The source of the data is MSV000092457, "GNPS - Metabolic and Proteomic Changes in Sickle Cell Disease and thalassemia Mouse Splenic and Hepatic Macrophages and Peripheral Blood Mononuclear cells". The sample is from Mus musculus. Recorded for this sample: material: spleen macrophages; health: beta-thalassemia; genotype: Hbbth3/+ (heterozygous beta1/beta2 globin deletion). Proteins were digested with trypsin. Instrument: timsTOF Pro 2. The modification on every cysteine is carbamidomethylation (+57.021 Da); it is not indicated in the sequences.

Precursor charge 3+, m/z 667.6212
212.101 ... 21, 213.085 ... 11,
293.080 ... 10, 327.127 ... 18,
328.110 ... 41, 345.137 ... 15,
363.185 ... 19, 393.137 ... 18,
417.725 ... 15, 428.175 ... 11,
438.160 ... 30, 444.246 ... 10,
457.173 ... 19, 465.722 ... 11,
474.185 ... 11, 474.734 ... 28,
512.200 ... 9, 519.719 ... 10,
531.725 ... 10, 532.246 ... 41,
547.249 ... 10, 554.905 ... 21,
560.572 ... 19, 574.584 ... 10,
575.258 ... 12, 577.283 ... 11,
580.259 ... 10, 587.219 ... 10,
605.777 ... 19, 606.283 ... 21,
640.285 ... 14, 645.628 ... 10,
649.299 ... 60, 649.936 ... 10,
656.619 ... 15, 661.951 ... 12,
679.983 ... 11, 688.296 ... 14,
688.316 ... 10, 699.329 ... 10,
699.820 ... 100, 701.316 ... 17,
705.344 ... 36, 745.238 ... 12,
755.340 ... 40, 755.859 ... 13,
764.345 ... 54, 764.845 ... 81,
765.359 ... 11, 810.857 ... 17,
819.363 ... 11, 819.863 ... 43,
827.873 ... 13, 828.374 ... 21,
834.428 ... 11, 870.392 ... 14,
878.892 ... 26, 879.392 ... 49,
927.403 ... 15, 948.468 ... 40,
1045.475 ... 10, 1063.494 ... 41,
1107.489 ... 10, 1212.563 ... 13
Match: EDTQETSFN(deam)DKQDVSEK - 0.99
Mass error: -3.8 ppm | Matched intensity: 65% | Bond coverage: 11 of 16 | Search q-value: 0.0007 | Taxon: Mus musculus | Precursor neutral mass: 1999.842 Da | Stretches of unproven order: E1-D2, D10-K11, D13-V14, S15-K17
Assigned peaks: 699.820 y12++, 764.845 y13++ iso1, 649.299 y11++, 764.345 y13++, 879.392 y15++ iso1, 819.863 y14-NH3++, 1063.494 y9, 328.110 b3-H2O, 532.246 y9++, 755.340 y13-H2O++, 948.468 y8, 705.344 y6, 474.734 y8++, 878.892 y15++, 606.283 y10++ iso1, 828.374 y14++, 363.185 y3, 605.777 y10++, 927.403 y16-H2O++, 870.392 y15-NH3++, 640.285 y11-H2O++, 661.951 prec-NH3+++, 577.283 y5, 819.363 y14-H2O++, 474.185 b4, 465.722 y8-H2O++, 688.316 y6-NH3, 444.246 y4-H2O, 1045.475 y9-H2O